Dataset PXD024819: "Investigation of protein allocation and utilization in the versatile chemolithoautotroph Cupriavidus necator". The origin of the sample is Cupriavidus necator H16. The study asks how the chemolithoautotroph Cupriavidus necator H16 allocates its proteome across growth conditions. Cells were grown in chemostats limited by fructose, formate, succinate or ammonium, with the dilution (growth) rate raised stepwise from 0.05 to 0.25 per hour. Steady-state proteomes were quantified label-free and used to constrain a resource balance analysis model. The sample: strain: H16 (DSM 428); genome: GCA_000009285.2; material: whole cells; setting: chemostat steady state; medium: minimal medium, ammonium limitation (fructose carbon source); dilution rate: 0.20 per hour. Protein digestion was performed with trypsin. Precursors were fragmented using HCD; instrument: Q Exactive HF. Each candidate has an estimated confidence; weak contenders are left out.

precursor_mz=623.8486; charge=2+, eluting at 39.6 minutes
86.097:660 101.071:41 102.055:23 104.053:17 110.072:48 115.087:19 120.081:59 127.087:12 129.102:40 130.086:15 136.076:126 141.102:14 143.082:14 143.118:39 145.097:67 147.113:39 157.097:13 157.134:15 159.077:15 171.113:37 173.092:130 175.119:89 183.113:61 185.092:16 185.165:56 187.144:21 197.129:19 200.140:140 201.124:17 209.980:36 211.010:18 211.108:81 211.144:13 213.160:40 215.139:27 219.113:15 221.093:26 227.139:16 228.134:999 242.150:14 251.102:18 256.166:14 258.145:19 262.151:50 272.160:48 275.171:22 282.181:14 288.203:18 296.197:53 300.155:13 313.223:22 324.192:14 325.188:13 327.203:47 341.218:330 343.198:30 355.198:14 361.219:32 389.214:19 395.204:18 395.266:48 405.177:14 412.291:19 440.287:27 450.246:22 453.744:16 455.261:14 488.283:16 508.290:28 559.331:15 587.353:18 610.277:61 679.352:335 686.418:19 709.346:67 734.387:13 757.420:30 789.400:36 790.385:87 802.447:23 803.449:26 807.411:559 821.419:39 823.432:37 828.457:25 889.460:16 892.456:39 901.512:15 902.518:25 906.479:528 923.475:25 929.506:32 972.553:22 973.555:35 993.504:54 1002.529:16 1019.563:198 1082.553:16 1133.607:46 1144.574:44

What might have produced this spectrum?
1. INIVQGNFVSR: 99%

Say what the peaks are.
86.097 -> imm. L/I | 101.071 -> imm. Q | 120.081 -> imm. F | 175.119 -> y1 | 185.165 -> internal-IV-CO | 200.140 -> a2 | 211.108 -> b2-NH3 | 213.160 -> internal-IV | 228.134 -> b2 | 262.151 -> y2 | 313.223 -> a3 | 324.192 -> b3-NH3 | 327.203 -> internal-NIV | 341.218 -> b3 | 361.219 -> y3 | 395.204 -> y7-H2O(2+) | 412.291 -> a4 | 440.287 -> b4 | 453.744 -> y8(2+) | 455.261 -> internal-NIVQ | 508.290 -> y4 | 679.352 -> y6 | 789.400 -> y7-H2O | 790.385 -> y7-NH3 | 807.411 -> y7 | 889.460 -> y8-NH3 | 906.479 -> y8 | 1002.529 -> y9-NH3 | 1019.563 -> y9 | 1133.607 -> y10

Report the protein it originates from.
Outer membrane protein assembly factor BamE (bamE, Q0K704), residues 46 to 56.

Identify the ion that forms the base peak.
It is b2 at m/z 228.134: the first 2 residues (IN), charge 1+.

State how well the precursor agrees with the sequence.
The m/z calculates to 623.8488, so the error is -0.3 ppm.